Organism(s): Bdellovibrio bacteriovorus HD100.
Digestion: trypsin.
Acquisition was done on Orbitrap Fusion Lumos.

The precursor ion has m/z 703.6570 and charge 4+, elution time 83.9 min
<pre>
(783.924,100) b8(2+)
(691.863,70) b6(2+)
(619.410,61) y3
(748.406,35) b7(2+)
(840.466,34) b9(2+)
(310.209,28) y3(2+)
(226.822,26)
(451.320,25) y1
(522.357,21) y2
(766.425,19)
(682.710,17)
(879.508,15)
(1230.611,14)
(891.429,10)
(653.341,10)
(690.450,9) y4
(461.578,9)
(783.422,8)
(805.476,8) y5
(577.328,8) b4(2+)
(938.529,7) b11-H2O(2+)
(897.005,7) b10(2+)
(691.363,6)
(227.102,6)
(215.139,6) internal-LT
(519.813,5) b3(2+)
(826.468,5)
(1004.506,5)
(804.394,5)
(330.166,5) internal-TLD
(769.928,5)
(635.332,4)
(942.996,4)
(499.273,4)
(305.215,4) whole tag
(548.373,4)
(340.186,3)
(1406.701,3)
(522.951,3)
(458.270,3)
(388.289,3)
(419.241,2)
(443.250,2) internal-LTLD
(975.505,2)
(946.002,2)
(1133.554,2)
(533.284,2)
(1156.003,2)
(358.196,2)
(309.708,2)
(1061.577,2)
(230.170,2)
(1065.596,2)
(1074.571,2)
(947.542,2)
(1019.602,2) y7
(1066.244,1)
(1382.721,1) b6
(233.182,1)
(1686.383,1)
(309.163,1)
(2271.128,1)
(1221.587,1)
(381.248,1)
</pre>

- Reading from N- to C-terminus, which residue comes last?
  The residue is lysine (K).

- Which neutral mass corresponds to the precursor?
  The neutral mass is 2810.599 Da, from (m/z − 1.00728) × 4.

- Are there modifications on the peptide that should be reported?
  Yes, it is modified: a TMTpro tag on the N-terminus, a TMTpro tag on K3 and a TMTpro tag on K17.

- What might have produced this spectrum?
  [TMTpro]-WDK[TMTpro]DNDIAILTLDAPAK[TMTpro]
P(correct): 0.99
Probably mixed in: [TMTpro]-SSSSLLPELSAEANPFR (3+, m/z 703.71): y3 (419.24), y4 (533.28), b4 (653.34), b5 (766.43), b6 (879.51), y8 (891.43), y10 (1133.55), y11 (1230.61)